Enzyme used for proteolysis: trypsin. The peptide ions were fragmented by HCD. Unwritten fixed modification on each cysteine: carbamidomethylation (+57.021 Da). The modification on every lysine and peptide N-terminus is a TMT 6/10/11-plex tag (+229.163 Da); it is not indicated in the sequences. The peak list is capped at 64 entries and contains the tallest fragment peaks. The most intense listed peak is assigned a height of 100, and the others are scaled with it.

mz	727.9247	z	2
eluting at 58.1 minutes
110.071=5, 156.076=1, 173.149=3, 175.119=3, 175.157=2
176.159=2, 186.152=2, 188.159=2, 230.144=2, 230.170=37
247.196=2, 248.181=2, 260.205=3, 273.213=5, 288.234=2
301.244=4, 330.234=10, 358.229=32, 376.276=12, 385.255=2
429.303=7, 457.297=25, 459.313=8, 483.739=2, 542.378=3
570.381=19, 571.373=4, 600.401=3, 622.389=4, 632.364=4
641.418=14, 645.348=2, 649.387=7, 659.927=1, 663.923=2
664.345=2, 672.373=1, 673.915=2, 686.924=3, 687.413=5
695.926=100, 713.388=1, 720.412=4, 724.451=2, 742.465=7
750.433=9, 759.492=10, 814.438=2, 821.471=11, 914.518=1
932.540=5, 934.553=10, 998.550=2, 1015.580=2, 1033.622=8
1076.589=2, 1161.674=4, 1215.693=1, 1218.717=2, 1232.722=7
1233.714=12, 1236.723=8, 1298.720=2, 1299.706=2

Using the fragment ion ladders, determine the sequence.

The precursor m/z of 727.9247 at charge 2+ translates to a neutral mass of 1453.835 Da.

y series, read from the C-terminus, beginning at water plus a proton (19.018):
y1 376.276: +357.258 = K(+229.16)
y(n) 713.388: +337.112 = an unassigned stretch
y(n) 814.438: +101.050 = T
y(n) 998.550: +184.112 = maybe A + L/I; order not shown
MH+ - last y ion: 456.29 = maybe A + R, or L/I + N, or Q + V, after taking off the terminal +229.16; order not shown

Starting from a proton (1.007), the b series reads from the N-terminus:
b1 358.229: +357.222 = Q with the terminal +229.16
b2 457.297: +99.068 = V
b3 570.381: +113.084 = L/I
b4 641.418: +71.037 = A
b5 742.465: +101.047 = T
b6 932.540: +190.075 = W(+3.99)
Delta (MH+ - H2O - last b): 504.29 = maybe K(+229.16) + M(+15.99); order not shown

Given the precursor mass, the b ion at 932.540 and the y ion at 376.276 break bonds that are 147.03 apart: M(+15.99)

The matched peptide is QVLATW[Trp->Kynurenin]M[Oxidation]K, calculated mass 1453.837 Da. The masses do not tell L from I, so that choice is not read from the ladders.

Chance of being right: 0.90
Annotated peaks: 230.170 (cleaved tag) | 330.234 (a1) | 358.229 (b1) | 376.276 (y1) | 429.303 (a2) | 457.297 (b2) | 459.313 (y2-CH4SO) | 570.381 (b3) | 641.418 (b4) | 649.387 (y3-CH4SO) | 695.926 (precursor-CH4SO++) | 713.388 (y3) | 724.451 (b5-H2O) | 742.465 (b5) | 750.433 (y4-CH4SO) | 814.438 (y4) | 821.471 (y5-CH4SO) | 932.540 (b6) | 934.553 (y6-CH4SO) | 998.550 (y6) | 1015.580 (b7-CH4SO) | 1033.622 (y7-CH4SO)